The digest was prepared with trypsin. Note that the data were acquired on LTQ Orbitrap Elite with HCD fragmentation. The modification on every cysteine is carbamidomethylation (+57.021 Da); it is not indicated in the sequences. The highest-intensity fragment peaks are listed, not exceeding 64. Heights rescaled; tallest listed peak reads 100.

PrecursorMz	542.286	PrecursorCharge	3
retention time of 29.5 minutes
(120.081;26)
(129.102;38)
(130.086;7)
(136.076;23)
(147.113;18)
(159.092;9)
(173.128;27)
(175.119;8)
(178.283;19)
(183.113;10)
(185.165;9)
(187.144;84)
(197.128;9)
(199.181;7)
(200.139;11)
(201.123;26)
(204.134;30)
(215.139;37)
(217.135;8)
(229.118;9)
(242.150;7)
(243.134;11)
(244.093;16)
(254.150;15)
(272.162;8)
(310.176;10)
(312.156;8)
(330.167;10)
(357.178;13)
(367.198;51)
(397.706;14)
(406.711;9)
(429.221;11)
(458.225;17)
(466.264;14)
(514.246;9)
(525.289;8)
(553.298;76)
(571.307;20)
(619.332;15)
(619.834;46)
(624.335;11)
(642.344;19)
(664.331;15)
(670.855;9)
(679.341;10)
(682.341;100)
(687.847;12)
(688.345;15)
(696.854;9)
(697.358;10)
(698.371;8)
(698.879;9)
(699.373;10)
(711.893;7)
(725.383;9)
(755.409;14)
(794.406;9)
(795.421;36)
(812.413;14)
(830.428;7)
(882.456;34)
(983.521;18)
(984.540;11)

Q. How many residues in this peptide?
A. A total of 15 residues.

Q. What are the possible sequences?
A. TLQDLATSLESVYGK [near certain]

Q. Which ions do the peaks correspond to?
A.
147.113	y1
204.134	y2
367.198	y3
466.264	y4
553.298	y5
682.341	y6
795.421	y7
882.456	y8
215.139	b2
458.225	b4
571.307	b5
642.344	b6
830.428	b8
129.102	y1-18
130.086	y1-17
664.331	y6-18
696.854	y13-18^2
197.128	b2-18
624.335	b6-18
725.383	b7-18
812.413	b8-18
187.144	a2
173.128	internal SL-28
183.113	internal SL-18
201.123	internal SL
229.118	internal DL
242.150	internal LQ
243.134	internal LE
244.093	internal QD
312.156	internal SLE-18
330.167	internal SLE
357.178	internal LQD
136.076	Imm-Y
697.358	y13-18^2 isotope

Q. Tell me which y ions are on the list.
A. y1, y2, y3, y4, y5, y6, y7 and y8.